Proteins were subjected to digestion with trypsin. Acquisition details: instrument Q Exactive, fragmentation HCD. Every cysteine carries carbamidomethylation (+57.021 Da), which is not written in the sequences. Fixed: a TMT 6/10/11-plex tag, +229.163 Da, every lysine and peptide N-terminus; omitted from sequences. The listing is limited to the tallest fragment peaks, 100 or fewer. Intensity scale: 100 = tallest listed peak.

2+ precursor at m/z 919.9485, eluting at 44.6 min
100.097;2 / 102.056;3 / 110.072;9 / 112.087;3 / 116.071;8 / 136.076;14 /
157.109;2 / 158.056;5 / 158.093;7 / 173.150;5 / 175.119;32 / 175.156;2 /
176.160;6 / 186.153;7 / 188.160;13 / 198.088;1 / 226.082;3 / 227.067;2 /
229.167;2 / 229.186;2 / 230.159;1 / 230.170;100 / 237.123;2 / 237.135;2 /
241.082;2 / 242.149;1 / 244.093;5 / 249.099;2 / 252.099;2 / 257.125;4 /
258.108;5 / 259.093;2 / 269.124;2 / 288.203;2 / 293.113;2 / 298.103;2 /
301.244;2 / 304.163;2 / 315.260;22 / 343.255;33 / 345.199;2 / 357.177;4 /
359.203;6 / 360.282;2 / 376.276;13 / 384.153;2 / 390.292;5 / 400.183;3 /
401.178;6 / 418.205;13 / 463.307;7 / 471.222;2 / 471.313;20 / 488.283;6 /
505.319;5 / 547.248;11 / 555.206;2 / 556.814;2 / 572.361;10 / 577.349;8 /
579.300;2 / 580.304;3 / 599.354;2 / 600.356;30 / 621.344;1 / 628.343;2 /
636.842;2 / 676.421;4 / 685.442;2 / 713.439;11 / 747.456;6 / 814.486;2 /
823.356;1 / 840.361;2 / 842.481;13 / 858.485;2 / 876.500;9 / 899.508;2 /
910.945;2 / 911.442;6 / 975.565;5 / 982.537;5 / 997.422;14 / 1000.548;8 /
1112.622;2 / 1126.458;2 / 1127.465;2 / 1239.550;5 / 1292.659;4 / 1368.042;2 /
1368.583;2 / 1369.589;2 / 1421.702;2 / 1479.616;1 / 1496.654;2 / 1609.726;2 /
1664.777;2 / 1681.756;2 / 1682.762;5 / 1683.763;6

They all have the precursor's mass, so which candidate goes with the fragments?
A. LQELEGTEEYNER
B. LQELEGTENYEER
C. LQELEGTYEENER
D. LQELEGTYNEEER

Answer: C (LQELEGTYEENER). b and y ions that find a matching peak: 17 for A, 15 for B, 19 for C and 15 for D.

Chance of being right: 0.99
Matched peaks: 175.119 y1, 304.163 y2, 418.205 y3, 547.248 y4, 997.422 y8, 1126.458 y9, 1239.550 y10, 1368.583 y11, 1496.654 y12, 343.255 b1, 471.313 b2, 600.356 b3, 713.439 b4, 842.481 b5, 899.508 b6, 1000.548 b7, 1292.659 b9, 1421.702 b10, 1664.777 b12, 157.109 y1-H2O, 158.093 y1-NH3, 401.178 y3-NH3, 1479.616 y12-NH3, 982.537 b7-H2O, 315.260 a1, 572.361 a3, 685.442 a4, 814.486 a5, 910.945 precursor-H2O^2, 911.442 precursor-NH3^2, 226.082 EN-H2O internal, 241.082 EE-H2O internal, 244.093 EN internal, 258.108 QE internal, 259.093 EE internal, 293.113 YE internal, 102.056 imm E, 112.087 imm R-NH3, 136.076 imm Y, 230.170 cleaved tag, 1369.589 y11 13C